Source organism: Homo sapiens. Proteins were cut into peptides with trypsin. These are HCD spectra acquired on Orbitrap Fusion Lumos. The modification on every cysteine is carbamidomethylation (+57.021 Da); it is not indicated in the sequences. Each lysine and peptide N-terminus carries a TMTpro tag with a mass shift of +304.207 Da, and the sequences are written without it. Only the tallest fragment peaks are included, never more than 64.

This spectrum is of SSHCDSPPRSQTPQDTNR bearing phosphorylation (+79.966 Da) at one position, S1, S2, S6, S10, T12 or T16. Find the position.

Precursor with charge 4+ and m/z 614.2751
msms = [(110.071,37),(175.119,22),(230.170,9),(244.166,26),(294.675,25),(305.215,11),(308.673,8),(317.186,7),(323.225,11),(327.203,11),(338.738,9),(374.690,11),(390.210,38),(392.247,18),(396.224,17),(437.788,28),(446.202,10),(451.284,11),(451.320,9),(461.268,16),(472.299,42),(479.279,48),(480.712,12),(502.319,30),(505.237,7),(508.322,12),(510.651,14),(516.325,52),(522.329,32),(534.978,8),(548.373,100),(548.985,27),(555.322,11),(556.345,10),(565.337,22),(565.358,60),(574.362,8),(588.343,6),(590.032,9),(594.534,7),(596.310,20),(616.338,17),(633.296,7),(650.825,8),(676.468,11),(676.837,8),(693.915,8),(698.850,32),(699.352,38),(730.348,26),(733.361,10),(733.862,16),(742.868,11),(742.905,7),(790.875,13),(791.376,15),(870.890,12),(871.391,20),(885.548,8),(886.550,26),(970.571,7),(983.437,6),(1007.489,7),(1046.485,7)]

b5 2+ at 446.202, b2 at 479.279 and b3 at 616.338: consistent with S6, not with S2. The fragment evidence, y12 2+ at 698.850 and y9 at 1046.485, agrees with S6 but not with S10. The signal assigned to b1 at 392.247, b2 at 479.279 and b3 at 616.338 is compatible with S6 and not with S1. Site assignment: S6 (SSHCDS(ph)PPRSQTPQDTNR).

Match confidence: very high, 99%
Annotation:
110.071: immonium H
175.119: y1
305.215: cleaved tag
308.673: b3 2+
390.210: y3
392.247: b1
446.202: b5 2+
451.284: a2
461.268: b2-H2O
479.279: b2
480.712: b6-H3PO4 2+
505.237: y4
588.343: a3
616.338: b3
633.296: y5
698.850: y12 2+
699.352: y12 2+ isotope
730.348: y6
733.361: y13-H3PO4 2+
733.862: y13-H3PO4 2+ isotope
790.875: y14-H3PO4 2+
791.376: y14-H3PO4 2+ isotope
870.890: y15-H3PO4 2+
871.391: y15-H3PO4 2+ isotope
1046.485: y9